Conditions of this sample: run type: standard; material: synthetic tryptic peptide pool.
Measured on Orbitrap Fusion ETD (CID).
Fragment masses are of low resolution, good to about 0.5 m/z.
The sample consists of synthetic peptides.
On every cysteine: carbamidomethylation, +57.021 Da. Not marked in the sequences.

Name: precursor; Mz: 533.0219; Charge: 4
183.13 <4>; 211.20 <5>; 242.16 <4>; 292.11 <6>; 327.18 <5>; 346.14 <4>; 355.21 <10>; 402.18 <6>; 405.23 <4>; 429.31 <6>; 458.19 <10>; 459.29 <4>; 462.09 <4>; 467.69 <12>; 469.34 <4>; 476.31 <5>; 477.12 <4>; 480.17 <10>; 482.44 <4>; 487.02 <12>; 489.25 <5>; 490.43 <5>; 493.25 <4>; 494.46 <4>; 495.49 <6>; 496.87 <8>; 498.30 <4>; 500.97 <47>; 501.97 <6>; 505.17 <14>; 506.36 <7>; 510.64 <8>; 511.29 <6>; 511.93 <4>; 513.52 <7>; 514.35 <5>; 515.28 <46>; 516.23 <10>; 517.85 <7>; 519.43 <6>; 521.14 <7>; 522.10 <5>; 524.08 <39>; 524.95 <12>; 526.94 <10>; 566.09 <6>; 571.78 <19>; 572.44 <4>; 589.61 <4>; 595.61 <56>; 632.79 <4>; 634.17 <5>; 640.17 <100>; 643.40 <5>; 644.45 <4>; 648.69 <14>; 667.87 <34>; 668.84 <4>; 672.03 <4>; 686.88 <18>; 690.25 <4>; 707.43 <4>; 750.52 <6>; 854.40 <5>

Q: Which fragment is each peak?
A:
458.19	y4
355.21	y6++ +LH
467.69	y13+++
750.52	y14++ +V
500.97	y14+++
571.78	y16+++ +NV
648.69	y18+++ +CA
667.87	y19+++ +G
686.88	y20+++ +G
346.14	b4
595.61	y5 or y17+++
459.29	y4 13C

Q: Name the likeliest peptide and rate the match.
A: AGGCANVVDHQGASPLHLAVR
Confidence: 95%